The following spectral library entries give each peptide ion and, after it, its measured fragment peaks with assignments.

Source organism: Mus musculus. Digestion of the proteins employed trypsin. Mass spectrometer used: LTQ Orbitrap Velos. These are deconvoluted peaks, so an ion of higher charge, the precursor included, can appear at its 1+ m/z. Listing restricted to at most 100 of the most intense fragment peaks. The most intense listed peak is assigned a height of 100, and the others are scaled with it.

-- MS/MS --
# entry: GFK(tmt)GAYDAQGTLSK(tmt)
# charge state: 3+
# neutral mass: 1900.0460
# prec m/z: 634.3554
	734.474,100% y5
	463.316,85% y2
	576.402,48% y3
	968.521,40% b7
	136.078,35% imm Y
	376.283,25% y1
	1039.557,25% b8
	677.452,24% y4
	825.497,21% a6
	862.535,19% y6
	853.494,19% b6
	690.426,18% b5
	1056.586,17%
	1268.778,15%
	845.506,15% y6-NH3
	1011.562,14% a8
	230.174,14% whole tag
	1167.615,14% b9
	1883.065,11%
	933.573,10% y7
	1307.680,9% b11-H2O
	716.465,8% y5-H2O
	844.521,7% y6-H2O
	562.365,7% b3
	101.073,7% imm Q
	619.390,7% b4
	279.102,7% internal YD
	1902.087,7%
	434.269,7%
	1048.598,6% y8
	451.293,6%
	331.718,5%
	461.760,5%
	1108.684,5%
	678.467,4%
	159.079,4% internal GT
	1743.964,4%
	200.107,4% internal AQ
	1150.592,4% b9-NH3
	248.185,4%
	497.773,4%
	350.143,4% internal AYD
	805.458,3%
	950.511,3% b7-H2O
	1290.660,3%
	391.918,3%
	662.438,3%
	801.462,3%
	511.278,3% b8-H2O²⁺
	575.311,3% b9-H2O²⁺
	1139.628,3% a9
	787.443,3%
	561.808,3%
	462.309,3%
	187.148,3%
	470.769,3%
	1866.057,3%
	406.272,3%
	1224.648,3% b10
	187.074,3% internal DA
	733.472,3%
	207.116,3%
	590.318,2%
	365.711,2%
	407.161,2% internal GAYD
	1325.698,2% b11
	896.534,2%
	1206.616,2%
	315.136,2% internal DAQ
	1280.663,2%
	497.284,2%
	876.490,2%
	1079.559,2%
	707.458,2%
	394.226,2%
	1110.704,2%
	470.288,2%
	1012.584,2%
	730.416,2%
	540.290,2%
	640.123,2%
	471.265,2%
	1096.582,2%
	367.237,2%
	204.100,2%
	898.535,2%
	301.191,2% b4-H2O²⁺
	287.198,2%
	711.390,2%
	183.081,2%
	1031.575,2% y8-NH3
	539.776,2%
	636.413,2%
	858.477,1%
	827.497,1%
	186.092,1% internal QG
	287.141,1% internal QGT
	257.125,1%
	649.854,1%
	640.365,1%
Match confidence: 0.99

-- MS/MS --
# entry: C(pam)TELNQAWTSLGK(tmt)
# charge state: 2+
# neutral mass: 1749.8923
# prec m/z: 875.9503
	734.460,100% y5
	433.297,81% y2
	920.539,74% y6
	633.412,70% y4
	387.133,60% b3-H2O
	405.143,53% b3
	991.577,41% y7
	230.169,39% whole tag
	276.101,38% b2
	147.058,36% a1
	546.380,36% y3
	258.090,30% b2-H2O
	243.108,25% internal NQ
	104.016,22%
	376.275,22% y1
	248.106,20% a2
	171.076,17%
	153.065,14%
	314.144,12% internal NQA
	1233.688,11% y9
	1119.644,10% y8
	1331.483,10%
	231.097,9% internal TE
	159.092,9% imm W
	226.082,9%
	924.242,8%
	339.165,8%
	361.116,8%
	356.192,8% internal LNQ
	518.226,8% b4
	1057.246,8%
	297.119,8%
	1234.667,7%
	1500.919,7%
	197.127,7%
	203.086,7%
	267.095,7%
	215.138,7%
	632.283,6%
	344.181,6% internal TEL
	574.284,5%
	1172.380,5%
	228.133,5% internal LN
	132.076,5%
	902.517,5%
	654.819,5%
	241.061,5%
	237.124,5%
	1102.594,5%
	101.071,5% imm Q
	377.156,5%
	523.327,5%
	794.585,5%
	832.452,5%
	404.182,5%
	432.292,5%
	919.515,5%
	368.642,5%
	1018.696,4%
	328.091,4%
	290.090,4%
	436.849,4%
	510.207,4%
	815.905,4%
	312.199,4%
	414.208,4%
	484.462,4%
	200.102,4% internal QA
	666.998,4%
	776.260,4%
	1327.553,4%
	179.527,4%
	826.306,4%
	118.705,4%
	224.357,3%
	105.056,3%
	644.686,3%
	195.488,3%
Match confidence: 0.99

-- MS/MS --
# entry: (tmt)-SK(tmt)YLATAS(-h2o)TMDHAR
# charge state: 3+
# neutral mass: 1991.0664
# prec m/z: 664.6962
	1992.080,100% prec
	390.694,91%
	1835.959,16%
	383.216,16% y3
	799.355,16% y7
	1609.872,10% b11
	1193.735,9% b7
	1819.995,7%
	1122.698,7% b6
	1974.058,6%
	511.330,6% b5²⁺
	795.922,5%
	175.119,5% y1
	402.185,5%
	608.011,4%
	950.607,4% b4
	971.434,3% y9
	631.882,3% b8²⁺
	613.676,2%
	881.960,2%
	650.021,2%
	1042.488,2% y10
	1591.813,2%
	419.271,2% b3²⁺
	110.072,2% imm H
	682.399,2% b9²⁺
	583.371,2%
	248.183,2%
	230.171,2% whole tag
	730.338,2% y6
	870.386,1% y8
	461.811,1%
	502.376,1%
	1043.463,1%
	117.223,1%
	110.901,1%
	829.332,1%
	274.224,1%
	588.372,1% b7-H2O²⁺
	891.271,1%
	511.840,1%
	1448.142,1%
	706.601,1%
	103.572,1%
	461.374,1%
	969.235,1%
	164.606,1%
	160.252,1%
	1097.478,1%
	216.158,1%
	442.159,1%
Match confidence: 0.90